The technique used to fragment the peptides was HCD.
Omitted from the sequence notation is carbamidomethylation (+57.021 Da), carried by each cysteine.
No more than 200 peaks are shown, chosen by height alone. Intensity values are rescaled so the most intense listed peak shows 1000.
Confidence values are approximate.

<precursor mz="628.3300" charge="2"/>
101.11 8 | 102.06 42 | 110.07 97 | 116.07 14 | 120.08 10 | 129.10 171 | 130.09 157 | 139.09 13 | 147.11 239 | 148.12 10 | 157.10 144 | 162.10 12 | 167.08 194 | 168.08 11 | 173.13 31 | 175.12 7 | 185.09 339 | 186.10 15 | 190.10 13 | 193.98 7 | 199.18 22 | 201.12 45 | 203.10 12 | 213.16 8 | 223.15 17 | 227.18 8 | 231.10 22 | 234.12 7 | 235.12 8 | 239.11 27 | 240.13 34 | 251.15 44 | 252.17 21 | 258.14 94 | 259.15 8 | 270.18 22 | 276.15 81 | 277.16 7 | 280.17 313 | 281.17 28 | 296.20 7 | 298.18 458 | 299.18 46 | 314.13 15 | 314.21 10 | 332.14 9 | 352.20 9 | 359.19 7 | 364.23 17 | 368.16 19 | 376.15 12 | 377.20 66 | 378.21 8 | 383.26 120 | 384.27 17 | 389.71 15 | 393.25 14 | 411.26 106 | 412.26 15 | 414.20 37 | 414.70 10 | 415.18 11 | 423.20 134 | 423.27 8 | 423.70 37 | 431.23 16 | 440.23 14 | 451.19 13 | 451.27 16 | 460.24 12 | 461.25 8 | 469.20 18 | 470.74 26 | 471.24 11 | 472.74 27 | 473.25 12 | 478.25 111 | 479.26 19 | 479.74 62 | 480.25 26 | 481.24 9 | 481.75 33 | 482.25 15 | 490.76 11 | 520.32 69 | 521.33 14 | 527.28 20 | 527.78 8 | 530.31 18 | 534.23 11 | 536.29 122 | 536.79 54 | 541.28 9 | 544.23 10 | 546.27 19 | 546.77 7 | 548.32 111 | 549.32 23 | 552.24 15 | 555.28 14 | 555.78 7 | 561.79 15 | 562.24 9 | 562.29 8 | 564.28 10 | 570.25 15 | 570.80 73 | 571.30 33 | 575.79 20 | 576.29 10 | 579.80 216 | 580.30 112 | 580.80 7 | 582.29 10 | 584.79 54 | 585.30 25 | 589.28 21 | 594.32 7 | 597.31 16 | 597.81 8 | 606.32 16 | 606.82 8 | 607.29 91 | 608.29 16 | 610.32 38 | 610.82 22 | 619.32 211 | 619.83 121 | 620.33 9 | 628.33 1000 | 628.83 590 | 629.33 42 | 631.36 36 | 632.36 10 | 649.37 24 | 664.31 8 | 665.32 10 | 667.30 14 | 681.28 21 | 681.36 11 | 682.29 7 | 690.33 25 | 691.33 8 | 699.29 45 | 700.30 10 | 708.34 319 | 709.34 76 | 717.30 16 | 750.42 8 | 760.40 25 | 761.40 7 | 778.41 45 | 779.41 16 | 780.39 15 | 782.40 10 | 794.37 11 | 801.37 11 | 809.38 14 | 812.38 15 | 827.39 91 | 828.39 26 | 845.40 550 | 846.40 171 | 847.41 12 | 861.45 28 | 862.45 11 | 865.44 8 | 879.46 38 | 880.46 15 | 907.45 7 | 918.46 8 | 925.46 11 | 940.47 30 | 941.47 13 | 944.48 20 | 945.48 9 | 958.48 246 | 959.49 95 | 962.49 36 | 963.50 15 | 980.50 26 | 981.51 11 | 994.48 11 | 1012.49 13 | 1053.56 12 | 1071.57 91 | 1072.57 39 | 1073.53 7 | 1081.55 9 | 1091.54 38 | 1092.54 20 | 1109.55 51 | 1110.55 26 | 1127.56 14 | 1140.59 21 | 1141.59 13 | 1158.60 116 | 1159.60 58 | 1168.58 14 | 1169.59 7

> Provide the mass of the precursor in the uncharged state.
(m/z − 1.00728) × 2 = 1254.645 Da.

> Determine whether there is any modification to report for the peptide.
No modification to report.

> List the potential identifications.
PSLLHTETTEK
Certainty: high, 99%

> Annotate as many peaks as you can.
parent(2+) 628.33; parent(2+)+i 628.83; y(7) 845.40; b(3) 298.18; b(2) 185.09; y(6) 708.34; b(3)-H2O 280.17; y(8) 958.48; y(1) 147.11; y(10)(2+) 579.80; parent-H2O(2+) 619.32; b(2)-H2O 167.08; y(1)-H2O 129.10; y(7)+i 846.40; y(1)-NH3 130.09; a(2) 157.10; y(7)(2+) 423.20; y(9)(2+) 536.29; parent-H2O(2+)+i 619.83; a(4) 383.26; y(10) 1158.60; y(10)(2+)+i 580.30; b(5) 548.32; y(4) 478.25; b(4) 411.26; immonium H 110.07; y(8)+i 959.49; y(2)-H2O 258.14; y(9) 1071.57; y(5) 607.29; y(7)-H2O 827.39; y(2) 276.15; y(6)+i 709.34; y(10)-H2O(2+) 570.80; a(5) 520.32; y(3) 377.20; y(8)(2+) 479.74; y(10)+i 1159.60; y(9)(2+)+i 536.79; b(10) 1109.55; b(3)+i 299.18; SL internal 201.12; b(7) 778.41; LH internal 251.15; immonium E 102.06; parent(2+)+2i 629.33; y(9)+i 1072.57; b(10)-H2O 1091.54; b(8) 879.46; y(7)(2+)+i 423.70; y(7)-H2O(2+) 414.20; b(9)-H2O 962.49; b(6)-H2O 631.36; b(9)-H2O(2+) 481.75; y(10)-H2O(2+)+i 571.30; SL-CO internal 173.13; y(8)-H2O 940.47; b(8)-H2O 861.45; b(3)-H2O+i 281.17; HT internal 239.11; y(8)-H2O(2+) 470.74; y(8)(2+)+i 480.25; b(9) 980.50; y(7)-H2O+i 828.39; b(10)+i 1110.55; b(7)-H2O 760.40; y(6)-H2O 690.33; b(6) 649.37; b(5)+i 549.32; a(3) 270.18; LL-CO internal 199.18; TE internal 231.10; y(5)-H2O 589.28; y(10)-H2O 1140.59; y(9)-H2O(2+) 527.28; b(10)-H2O+i 1092.54; HTE internal 368.16; y(4)+i 479.26; b(10)-H2O(2+) 546.27; b(5)-H2O 530.31; HTET internal 469.20; a(4)+i 384.27; LLH internal 364.23; LH-CO internal 223.15; y(5)+i 608.29; b(7)+i 779.41; SLLH internal 451.27; b(8)-H2O(2+) 431.23; b(4)+i 412.26; b(9)-H2O(2+)+i 482.25; TET-H2O internal 314.13; b(7)(2+) 389.71; b(8)+i 880.46; b(9)-H2O+i 963.50; b(2)+i 186.10; b(4)-H2O 393.25; b(8)(2+) 440.23; a(5)+i 521.33; b(10)(2+) 555.28; y(10)-H2O+i 1141.59; y(8)-H2O+i 941.47; y(7)+2i 847.41; y(9)-H2O 1053.56; y(4)-H2O 460.24; TT internal 203.10; y(8)-H2O(2+)+i 471.24; b(2)-H2O+i 168.08; b(9)+i 981.51; b(9)(2+) 490.76; b(8)-H2O+i 862.45; y(7)-H2O(2+)+i 414.70; SLL internal 314.21; b(6)-H2O+i 632.36; y(1)+i 148.12; TET internal 332.14; LHT internal 352.20; LHTE internal 481.24; a(10) 1081.55; parent-H2O(2+)+2i 620.33; y(9)-H2O(2+)+i 527.78; y(3)+i 378.21; y(6)-H2O+i 691.33; y(2)-H2O+i 259.15; immonium K 101.11; LL internal 227.18; a(7) 750.42; y(10)(2+)+2i 580.80; b(10)(2+)+i 555.78; b(7)-H2O+i 761.40; y(3)-H2O 359.19; b(10)-H2O(2+)+i 546.77; y(2)+i 277.16; SLL-H2O internal 296.20

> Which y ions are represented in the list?
y1, y2, y3, y4, y5, y6, y7, y8, y9 and y10.

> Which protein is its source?
Alpha-2-macroglobulin (A2M, P01023), residues 36 to 46.

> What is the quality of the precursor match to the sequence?
The calculated value is m/z 628.3301, and the resulting error is -0.1 ppm.